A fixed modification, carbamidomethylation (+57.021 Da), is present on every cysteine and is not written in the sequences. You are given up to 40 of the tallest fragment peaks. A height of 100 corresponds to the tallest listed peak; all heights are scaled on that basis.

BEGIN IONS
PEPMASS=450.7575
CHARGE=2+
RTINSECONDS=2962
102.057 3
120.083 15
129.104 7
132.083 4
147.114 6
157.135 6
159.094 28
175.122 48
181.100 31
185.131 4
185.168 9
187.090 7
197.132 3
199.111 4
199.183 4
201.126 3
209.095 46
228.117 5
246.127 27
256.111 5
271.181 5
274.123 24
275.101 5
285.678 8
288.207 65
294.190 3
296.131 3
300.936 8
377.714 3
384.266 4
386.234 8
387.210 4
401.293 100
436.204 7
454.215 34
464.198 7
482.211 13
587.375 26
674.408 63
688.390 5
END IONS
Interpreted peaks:
m/z 102.06: a1
m/z 159.09: imm W
m/z 175.12: y1
m/z 199.11: a2
m/z 209.10: b2-H2O
m/z 246.13: internal SW-CO
m/z 256.11: internal SW-H2O
m/z 271.18: y2-NH3
m/z 274.12: internal SW
m/z 285.68: y4-NH3++
m/z 288.21: y2
m/z 294.19: y4++
m/z 296.13: b3-H2O
m/z 384.27: y3-NH3
m/z 386.23: y6++
m/z 387.21: internal SWL
m/z 401.29: y3
m/z 482.21: b4-H2O
m/z 587.38: y4
m/z 674.41: y5
Match: EPSWLLR
Assignment confidence: high
PTMs: none
Theoretical neutral mass: 899.4865 Da
Precursor mass error: +15.5 ppm
Explained intensity: 74%
Source protein: DUF1129 domain-containing protein (BTBSAS_60091, A0A1D2JYV6)
Protein's organism: Brochothrix thermosphacta
Observed mass: 899.500 Da

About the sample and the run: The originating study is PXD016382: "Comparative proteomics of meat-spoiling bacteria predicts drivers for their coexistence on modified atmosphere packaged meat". Experimental condition: material: bacterial cells; medium: meat simulation medium; time: exponential growth phase. Protein digestion was performed with trypsin. The mass spectrometer used was Q Exactive HF-X, with HCD as the fragmentation method.